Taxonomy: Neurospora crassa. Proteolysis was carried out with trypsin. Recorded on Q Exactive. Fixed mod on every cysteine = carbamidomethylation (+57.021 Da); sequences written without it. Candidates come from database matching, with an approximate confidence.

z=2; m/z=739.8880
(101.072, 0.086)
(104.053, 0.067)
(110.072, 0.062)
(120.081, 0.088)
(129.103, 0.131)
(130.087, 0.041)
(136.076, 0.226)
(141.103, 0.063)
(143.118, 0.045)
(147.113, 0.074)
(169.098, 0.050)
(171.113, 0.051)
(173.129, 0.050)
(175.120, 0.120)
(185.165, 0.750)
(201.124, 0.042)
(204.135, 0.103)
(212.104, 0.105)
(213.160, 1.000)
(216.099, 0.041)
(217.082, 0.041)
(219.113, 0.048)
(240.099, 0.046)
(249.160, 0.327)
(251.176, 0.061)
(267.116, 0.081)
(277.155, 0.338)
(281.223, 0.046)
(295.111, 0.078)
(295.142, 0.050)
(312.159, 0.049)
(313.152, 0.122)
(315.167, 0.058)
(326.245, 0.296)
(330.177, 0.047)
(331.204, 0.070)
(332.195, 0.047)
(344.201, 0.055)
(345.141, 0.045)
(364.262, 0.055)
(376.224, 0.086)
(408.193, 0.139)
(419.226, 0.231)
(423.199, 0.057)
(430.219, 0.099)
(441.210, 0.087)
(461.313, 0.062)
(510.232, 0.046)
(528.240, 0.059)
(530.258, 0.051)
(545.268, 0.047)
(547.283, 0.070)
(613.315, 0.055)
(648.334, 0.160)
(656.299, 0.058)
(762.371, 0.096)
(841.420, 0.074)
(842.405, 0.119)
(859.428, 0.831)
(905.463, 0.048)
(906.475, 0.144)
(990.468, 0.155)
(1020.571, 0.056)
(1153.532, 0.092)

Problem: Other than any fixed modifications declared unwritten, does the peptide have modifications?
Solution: None to report.

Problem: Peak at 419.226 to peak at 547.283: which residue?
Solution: Delta = 128.057; match: glutamine (Q) (residue mass 128.059).

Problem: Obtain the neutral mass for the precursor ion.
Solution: 1477.761 Da, from (m/z − 1.00728) × 2.

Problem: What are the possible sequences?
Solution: LVIYMPNTQSQGK
Match probability: 0.99

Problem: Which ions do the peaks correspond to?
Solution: imm Q at 101.072, imm M at 104.053, y1-H2O at 129.103, y1-NH3 at 130.087, imm Y at 136.076, y1 at 147.113, a2 at 185.165, y2 at 204.135, int(PN) at 212.104, b2 at 213.160, int(NT) at 216.099, int(IY-CO) at 249.160, int(YM-CO) at 267.116, int(IY) at 277.155, int(YM) at 295.111, int(PNT-H2O) at 295.142, int(PNT) at 313.152, y3-NH3 at 315.167, b3 at 326.245, y3 at 332.195, int(VIY) at 376.224, int(IYM) at 408.193, y4 at 419.226, y8 2+ at 430.219, int(PNTQ) at 441.210, int(PNTQS) at 528.240, y5-NH3 at 530.258, y5 at 547.283, y6 at 648.334, int(PNTQSQ) at 656.299, y7 at 762.371, y8-H2O at 841.420, y8-NH3 at 842.405, y8 at 859.428, y9 at 990.468, y10 at 1153.532

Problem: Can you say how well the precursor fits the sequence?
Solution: The mass error is +1.0 ppm, as the calculated m/z is 739.8872.

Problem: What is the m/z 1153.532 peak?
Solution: The peak at m/z 1153.532 comes from y10, that is, the last 10 residues (YMPNTQSQGK), charge 1+.

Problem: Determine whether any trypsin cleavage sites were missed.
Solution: Zero.

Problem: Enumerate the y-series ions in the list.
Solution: y1, y2, y3, y4, y5, y6, y7, y8, y9 and y10.